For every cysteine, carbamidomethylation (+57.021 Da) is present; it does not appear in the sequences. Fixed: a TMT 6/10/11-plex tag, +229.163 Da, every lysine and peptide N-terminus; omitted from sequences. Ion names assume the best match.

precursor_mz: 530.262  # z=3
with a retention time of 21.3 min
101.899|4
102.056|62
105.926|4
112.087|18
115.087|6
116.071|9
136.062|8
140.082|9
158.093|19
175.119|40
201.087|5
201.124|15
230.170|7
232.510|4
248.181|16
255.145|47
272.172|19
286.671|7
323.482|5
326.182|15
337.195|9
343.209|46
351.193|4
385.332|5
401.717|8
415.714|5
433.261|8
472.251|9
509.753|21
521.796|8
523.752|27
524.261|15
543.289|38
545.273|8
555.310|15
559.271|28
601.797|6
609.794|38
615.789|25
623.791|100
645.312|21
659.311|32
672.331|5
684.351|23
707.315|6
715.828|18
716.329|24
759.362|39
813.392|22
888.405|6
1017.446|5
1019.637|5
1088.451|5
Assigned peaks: 175.119 = y(1) +R, 272.172 = y(2) +P, 343.209 = y(3) +A, 472.251 = y(4) +E, 543.289 = y(5) +A, 672.331 = y(6) +E, 759.362 = y(7) +S, 888.405 = y(8) +E, 1017.446 = y(9) +E, 615.789 = y(11)^2 +GR, 286.671 = b(3)^2 +EGR, 351.193 = b(4)^2 +E, 415.714 = b(5)^2 +E, 523.752 = b(7)^2 +SE, 559.271 = b(8)^2 +A, 623.791 = b(9)^2 +E, 659.311 = b(10)^2 +A, 158.093 = y(1)-NH3, 255.145 = y(2)-NH3, 326.182 = y(3)-NH3, 555.310 = b(3)-NH3, 684.351 = b(4)-NH3, 813.392 = b(5)-NH3, 524.261 = precursor-H2O^3, 201.087 = int. EA, 102.056 = imm E, 112.087 = imm R-NH3, 230.170 = intact tag
Potential peptides:
- EGREESEAEAPR - high
Mods: only the fixed ones
Theoretical neutral mass: 1587.7692 Da
Intensity explained: 72%
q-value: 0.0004
Protein: Nestin (NES, P48681)
Position in protein: 1170-1181
Organism: Homo sapiens
Measured neutral mass: 1587.764 Da

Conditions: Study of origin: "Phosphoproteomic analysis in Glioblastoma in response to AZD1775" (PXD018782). The sample under study is from Homo sapiens. The study characterises how the WEE1 inhibitor AZD1775 changes tyrosine and motif-specific serine/threonine phosphorylation in glioblastoma patient-derived xenograft lines. Tumour tissue samples were TMT-labelled and multiplexed, then phosphopeptides were enriched and measured by LC-MS/MS, so each run holds several treatment conditions. Proteins were cut into peptides with trypsin. Fragmented by HCD.